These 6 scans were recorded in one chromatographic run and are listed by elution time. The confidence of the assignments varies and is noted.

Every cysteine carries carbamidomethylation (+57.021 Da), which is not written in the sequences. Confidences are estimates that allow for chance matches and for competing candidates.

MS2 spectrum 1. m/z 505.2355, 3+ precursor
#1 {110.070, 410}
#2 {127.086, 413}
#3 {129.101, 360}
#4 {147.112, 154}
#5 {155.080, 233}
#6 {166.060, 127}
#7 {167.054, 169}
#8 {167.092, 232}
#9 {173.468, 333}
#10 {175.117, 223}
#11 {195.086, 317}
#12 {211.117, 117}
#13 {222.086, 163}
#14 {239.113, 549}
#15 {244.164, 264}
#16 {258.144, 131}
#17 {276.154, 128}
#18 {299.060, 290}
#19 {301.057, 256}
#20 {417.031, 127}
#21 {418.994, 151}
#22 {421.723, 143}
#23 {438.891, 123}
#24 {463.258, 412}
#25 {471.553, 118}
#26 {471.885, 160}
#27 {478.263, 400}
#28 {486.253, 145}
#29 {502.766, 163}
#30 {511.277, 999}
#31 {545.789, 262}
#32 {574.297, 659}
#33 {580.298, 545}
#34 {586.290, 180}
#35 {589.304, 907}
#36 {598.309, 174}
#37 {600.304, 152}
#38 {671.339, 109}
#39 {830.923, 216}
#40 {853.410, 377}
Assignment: THSS(+79.97)PPRAPSSPGR [strong, 85%]; else anything else [very weak, 15%]
Theoretical neutral mass: 1512.6835 Da | Intensity explained: 34% | Bond coverage: 5 of 13 | Protein match: Hepatic and glial cell adhesion molecule (HEPACAM, Q14CZ8)
Peak labels: 110.07 (immonium H), 175.12 (y1), 211.12 (a2), 239.11 (b2), 502.77 (y10-NH3^2), 511.28 (y10^2), 545.79 (y11-H3PO4^2), 589.30 (y12-H3PO4^2), 600.30 (y6), 671.34 (y7)

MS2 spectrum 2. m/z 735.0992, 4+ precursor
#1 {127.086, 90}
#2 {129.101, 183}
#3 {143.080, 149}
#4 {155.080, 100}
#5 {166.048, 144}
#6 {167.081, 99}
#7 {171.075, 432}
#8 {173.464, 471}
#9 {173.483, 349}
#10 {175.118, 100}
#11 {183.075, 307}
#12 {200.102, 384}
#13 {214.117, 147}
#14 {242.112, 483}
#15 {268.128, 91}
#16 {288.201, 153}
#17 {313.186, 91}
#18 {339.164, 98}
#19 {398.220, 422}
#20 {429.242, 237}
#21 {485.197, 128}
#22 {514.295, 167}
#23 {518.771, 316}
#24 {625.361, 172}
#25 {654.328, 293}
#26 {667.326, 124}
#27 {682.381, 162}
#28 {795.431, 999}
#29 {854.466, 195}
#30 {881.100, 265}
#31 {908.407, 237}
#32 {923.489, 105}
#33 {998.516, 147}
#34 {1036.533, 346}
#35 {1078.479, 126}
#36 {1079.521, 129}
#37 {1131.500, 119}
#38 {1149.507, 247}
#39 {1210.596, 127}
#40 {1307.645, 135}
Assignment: AQPSDNAPAKGNKS(+79.97)PSPPDGSPAATPEIR [weak, 40%]; else AQPSDNAPAKGNKSPS(+79.97)PPDGSPAATPEIR [very weak, 35%]; else AQPS(+79.97)DNAPAKGNKSPSPPDGSPAATPEIR [very weak, 10%]
Protein match: Myc box-dependent-interacting protein 1 (BIN1, O00499)
Peak labels, taking the likeliest candidate: 175.12 (y1), 183.08 (b2-NH3), 200.10 (b2), 242.11 (int. GSP), 288.20 (y2), 485.20 (int. PSDNA), 514.30 (y4), 654.33 (y13^2), 854.47 (y8), 923.49 (y9-H2O), 998.52 (y10), 1210.60 (y12), 1307.65 (y13)

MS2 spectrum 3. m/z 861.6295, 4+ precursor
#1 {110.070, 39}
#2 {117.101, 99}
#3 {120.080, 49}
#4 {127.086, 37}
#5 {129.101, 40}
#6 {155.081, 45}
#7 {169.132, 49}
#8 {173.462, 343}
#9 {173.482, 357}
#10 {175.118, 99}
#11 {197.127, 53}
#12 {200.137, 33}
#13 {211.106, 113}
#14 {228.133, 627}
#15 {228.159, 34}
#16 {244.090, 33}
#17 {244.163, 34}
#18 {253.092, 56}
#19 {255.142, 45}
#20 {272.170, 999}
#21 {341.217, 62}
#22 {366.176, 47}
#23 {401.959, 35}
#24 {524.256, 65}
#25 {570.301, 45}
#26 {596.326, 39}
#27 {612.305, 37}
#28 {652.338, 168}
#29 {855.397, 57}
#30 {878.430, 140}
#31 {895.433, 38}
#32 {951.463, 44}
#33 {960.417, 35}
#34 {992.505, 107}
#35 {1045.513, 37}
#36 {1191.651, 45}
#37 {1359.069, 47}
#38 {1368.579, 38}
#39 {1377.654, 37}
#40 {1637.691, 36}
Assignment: VQIPVS(+79.97)RPDPEPVSDNEEDSYDEEIHDPR [very weak, 20%]; else VQIPVSRPDPEPVS(+79.97)DNEEDSYDEEIHDPR [very weak, 20%]; else VQIPVSRPDPEPVSDNEEDS(+79.97)YDEEIHDPR [very weak, 15%]; else VQIPVSRPDPEPVSDNEEDSY(+79.97)DEEIHDPR [very weak, 5%]; else anything else [weak, 40%]
Peak labels, taking the likeliest candidate: 110.07 (immonium H), 169.13 (int. PV-CO), 175.12 (y1), 197.13 (int. PV), 200.14 (a2), 211.11 (b2-NH3), 228.13 (b2), 244.09 (int. NE), 253.09 (int. HD), 255.14 (y2-NH3), 272.17 (y2), 341.22 (b3), 366.18 (int. IHD), 524.26 (y4), 1377.65 (b12-H2O)

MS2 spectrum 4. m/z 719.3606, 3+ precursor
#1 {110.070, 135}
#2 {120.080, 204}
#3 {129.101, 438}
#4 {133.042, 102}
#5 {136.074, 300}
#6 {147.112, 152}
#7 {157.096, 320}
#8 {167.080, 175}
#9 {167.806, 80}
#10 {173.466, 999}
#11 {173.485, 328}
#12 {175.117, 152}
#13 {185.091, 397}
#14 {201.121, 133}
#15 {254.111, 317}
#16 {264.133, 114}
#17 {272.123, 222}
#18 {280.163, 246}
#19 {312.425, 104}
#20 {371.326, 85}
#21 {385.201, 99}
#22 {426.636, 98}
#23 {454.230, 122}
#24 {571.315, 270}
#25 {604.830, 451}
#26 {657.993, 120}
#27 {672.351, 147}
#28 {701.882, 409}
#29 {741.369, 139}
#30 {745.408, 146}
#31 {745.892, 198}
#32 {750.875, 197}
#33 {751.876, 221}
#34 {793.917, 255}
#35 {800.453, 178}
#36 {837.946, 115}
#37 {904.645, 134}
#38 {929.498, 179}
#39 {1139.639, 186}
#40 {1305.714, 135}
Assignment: SPSLSPSPPS(+79.97)PLEKTPLGER [very strong, 99%]
Theoretical neutral mass: 2155.0562 Da | Intensity explained: 52% | Bond coverage: 10 of 19 | Protein match: Microtubule-associated protein 1B (MAP1B, P46821)
Peak labels: 157.10 (a2), 167.08 (b2-H2O), 175.12 (y1), 185.09 (b2), 201.12 (int. SL), 254.11 (b3-H2O), 272.12 (b3), 385.20 (b4), 454.23 (b5-H2O), 571.32 (y5), 604.83 (y11-H3PO4^2), 657.99 (y18^3), 672.35 (y6), 701.88 (y13-H3PO4^2), 745.41 (y14-H3PO4^2), 750.88 (y13^2), 793.92 (y15-H3PO4^2), 800.45 (y7), 929.50 (y8), 1139.64 (y10), 1305.71 (y12-H3PO4)

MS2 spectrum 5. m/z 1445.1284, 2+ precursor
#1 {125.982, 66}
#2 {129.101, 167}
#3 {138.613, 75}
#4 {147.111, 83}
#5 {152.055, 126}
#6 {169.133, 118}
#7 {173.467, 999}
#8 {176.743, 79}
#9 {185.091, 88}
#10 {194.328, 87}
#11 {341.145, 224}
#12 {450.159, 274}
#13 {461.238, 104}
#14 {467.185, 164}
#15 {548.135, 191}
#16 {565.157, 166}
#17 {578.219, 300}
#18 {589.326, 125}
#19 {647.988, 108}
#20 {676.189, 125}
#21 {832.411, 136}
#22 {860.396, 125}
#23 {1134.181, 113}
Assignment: (-17.03)-QGS(+79.97)PDQVSPVSEMTSTSLYQDKQEGK [weak, 60%]; else anything else [weak, 40%]
Peak labels: 129.10 (y1-H2O), 147.11 (y1), 341.15 (int. PDQ), 450.16 (b5-H3PO4), 461.24 (y4), 548.14 (b5), 578.22 (b6-H3PO4), 589.33 (y5), 676.19 (b6), 832.41 (y7)

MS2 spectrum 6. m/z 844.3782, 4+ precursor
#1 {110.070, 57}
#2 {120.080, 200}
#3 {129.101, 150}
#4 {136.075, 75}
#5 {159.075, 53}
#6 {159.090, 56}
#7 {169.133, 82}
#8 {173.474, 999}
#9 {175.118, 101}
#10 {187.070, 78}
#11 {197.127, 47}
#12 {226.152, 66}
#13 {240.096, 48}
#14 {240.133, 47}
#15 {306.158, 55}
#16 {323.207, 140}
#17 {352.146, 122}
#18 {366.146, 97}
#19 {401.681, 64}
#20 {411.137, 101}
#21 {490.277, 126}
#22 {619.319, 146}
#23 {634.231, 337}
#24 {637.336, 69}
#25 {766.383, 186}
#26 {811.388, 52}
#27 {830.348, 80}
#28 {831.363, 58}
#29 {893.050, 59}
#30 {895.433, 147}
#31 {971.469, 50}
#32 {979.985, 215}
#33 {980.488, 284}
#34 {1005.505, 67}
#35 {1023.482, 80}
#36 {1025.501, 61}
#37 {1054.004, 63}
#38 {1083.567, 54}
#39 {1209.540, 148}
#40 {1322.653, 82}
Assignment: SRS(+79.97)PGS(+79.97)PVGEGTGSPPKWQIGEQEFEALMR [weak, 60%]; else S(+79.97)RSPGS(+79.97)PVGEGTGSPPKWQIGEQEFEALMR [very weak, 25%]; else anything else [very weak, 15%]
Protein match: Alpha-adducin (ADD1, P35611)
Peak labels, taking the likeliest candidate: 120.08 (immonium F), 159.08 (int. GT), 159.09 (immonium W), 169.13 (int. PV-CO), 175.12 (y1), 187.07 (int. GE), 197.13 (int. PV), 226.15 (int. PK), 306.16 (y2), 323.21 (int. PPK), 366.15 (b7-H3PO4^2), 411.14 (b3), 490.28 (y4), 619.32 (y5), 634.23 (b6-H3PO4), 766.38 (y6), 830.35 (b8-H3PO4), 895.43 (y7), 971.47 (y16-NH3^2), 979.99 (y16^2), 980.49 (y16^2 iso1), 1023.48 (y8), 1209.54 (y10)

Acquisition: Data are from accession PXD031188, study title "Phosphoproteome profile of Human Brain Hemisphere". The biological source of the sample is Homo sapiens. Protease: trypsin. Instrument used: Orbitrap Fusion. Fragmentation used: HCD.